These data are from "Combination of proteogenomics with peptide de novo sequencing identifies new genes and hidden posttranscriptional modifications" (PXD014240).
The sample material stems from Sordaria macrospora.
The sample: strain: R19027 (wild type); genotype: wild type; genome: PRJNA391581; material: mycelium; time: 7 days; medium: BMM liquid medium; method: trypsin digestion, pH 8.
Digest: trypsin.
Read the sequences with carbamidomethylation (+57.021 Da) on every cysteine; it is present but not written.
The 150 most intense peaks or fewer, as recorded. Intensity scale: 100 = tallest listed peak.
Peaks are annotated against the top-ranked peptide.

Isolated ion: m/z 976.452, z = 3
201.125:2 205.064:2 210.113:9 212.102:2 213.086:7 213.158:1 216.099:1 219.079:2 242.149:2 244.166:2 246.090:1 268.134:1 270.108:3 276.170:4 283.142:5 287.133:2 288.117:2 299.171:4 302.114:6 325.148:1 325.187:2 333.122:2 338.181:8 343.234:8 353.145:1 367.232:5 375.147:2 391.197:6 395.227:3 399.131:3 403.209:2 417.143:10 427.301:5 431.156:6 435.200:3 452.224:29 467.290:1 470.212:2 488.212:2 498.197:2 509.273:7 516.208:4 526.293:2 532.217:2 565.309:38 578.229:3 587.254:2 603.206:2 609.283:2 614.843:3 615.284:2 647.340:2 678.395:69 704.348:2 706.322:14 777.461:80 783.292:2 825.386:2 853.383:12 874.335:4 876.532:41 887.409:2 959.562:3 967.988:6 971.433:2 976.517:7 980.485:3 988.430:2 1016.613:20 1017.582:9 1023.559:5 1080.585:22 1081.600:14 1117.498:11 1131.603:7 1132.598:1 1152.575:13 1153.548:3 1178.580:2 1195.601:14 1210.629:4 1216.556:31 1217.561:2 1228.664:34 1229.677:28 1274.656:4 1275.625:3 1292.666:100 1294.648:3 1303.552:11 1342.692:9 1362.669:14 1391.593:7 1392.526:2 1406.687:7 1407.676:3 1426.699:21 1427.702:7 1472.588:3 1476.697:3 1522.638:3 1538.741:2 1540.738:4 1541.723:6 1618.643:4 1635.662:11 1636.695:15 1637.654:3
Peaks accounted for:
* 205.064 = int GM(+15.99)
* 212.102 = int NP
* 213.086 = int PD
* 213.158 = int VL
* 219.079 = int SM
* 246.090 = int MN
* 270.108 = int PDG
* 276.170 = b(2)
* 288.117 = int TGE
* 302.114 = int DW
* 333.122 = int SMN
* 338.181 = y(2)
* 391.197 = b(3)
* 417.143 = int PDGM(+15.99)
* 431.156 = int DWE
* 435.200 = y(3)-NH3
* 452.224 = y(3)
* 516.208 = int PDGM(+15.99)V
* 565.309 = y(4)
* 678.395 = y(5)
* 706.322 = b(5)
* 777.461 = y(6)
* 825.386 = a(6)
* 853.383 = b(6)
* 876.532 = y(7)
* 959.562 = y(8)-CH4SO
* 1023.559 = y(8)
* 1080.585 = y(9)
* 1117.498 = b(8)
* 1178.580 = y(10)-NH3
* 1195.601 = y(10)
* 1228.664 = y(11)-CH4SO
* 1229.677 = y(11)-CH4SO 13C
* 1274.656 = y(11)-H2O
* 1275.625 = y(11)-NH3
* 1292.666 = y(11)
* 1303.552 = b(10)
* 1406.687 = y(12)
* 1618.643 = b(13)-NH3
* 1635.662 = b(13)
Match: FKDWEFYTGESMNPDGM(+15.99)VVLLNYR
ID confidence: 99%
Mods: oxidation on M17
Formula: C133H191N31O40S2
Monoisotopic mass: 2926.3306 Da
Share of listed intensity explained: 65%
Cleavages seen: 17 of 23
Taxon: Sordaria macrospora
Residues whose order the peaks leave open: F1-K2, W4-E5, Y7-T8, G9-E10, S11-M12, Y23-R24